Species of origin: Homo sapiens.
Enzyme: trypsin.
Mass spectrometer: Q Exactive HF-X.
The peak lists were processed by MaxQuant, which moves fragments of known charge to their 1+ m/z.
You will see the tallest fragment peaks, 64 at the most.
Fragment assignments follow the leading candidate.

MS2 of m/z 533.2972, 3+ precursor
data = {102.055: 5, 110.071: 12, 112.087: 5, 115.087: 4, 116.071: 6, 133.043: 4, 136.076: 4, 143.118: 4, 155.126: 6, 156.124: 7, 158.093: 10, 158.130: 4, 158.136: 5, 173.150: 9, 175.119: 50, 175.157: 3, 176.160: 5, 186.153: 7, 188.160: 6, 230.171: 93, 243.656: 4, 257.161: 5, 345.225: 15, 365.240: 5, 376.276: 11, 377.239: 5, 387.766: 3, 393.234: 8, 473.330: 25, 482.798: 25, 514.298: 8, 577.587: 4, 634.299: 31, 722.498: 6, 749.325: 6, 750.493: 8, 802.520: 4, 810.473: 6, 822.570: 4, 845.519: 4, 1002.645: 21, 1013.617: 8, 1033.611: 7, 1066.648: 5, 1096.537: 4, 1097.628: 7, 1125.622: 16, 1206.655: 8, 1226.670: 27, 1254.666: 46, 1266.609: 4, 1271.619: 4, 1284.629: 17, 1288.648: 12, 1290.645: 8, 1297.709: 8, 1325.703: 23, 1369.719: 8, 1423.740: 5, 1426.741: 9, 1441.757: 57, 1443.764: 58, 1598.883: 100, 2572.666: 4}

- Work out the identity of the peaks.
  * 175.119 = y1 +R
* 345.225 = y3 +AV
* 634.299 = y5 +C[Carbamidomethyl]E
* 749.325 = y6 +D
* 393.234 = b1 +[TMT6plex]-Y
* 750.493 = b2 +K[TMT6plex]
* 482.798 = b4^2 +VD
* 158.093 = y1-NH3
* 257.161 = y2-NH3
* 365.240 = a1
* 722.498 = a2
* 102.055 = immonium E
* 112.087 = immonium R-NH3
* 133.043 = immonium C(cam)
* 136.076 = immonium Y
* 230.171 = whole tag

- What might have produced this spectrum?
  [TMT6plex]-YK[TMT6plex]VDC[Carbamidomethyl]EAVR (0.99)

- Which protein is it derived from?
  NAD-dependent protein deacetylase sirtuin-1 (SIRT1, Q96EB6), residues 376 to 384.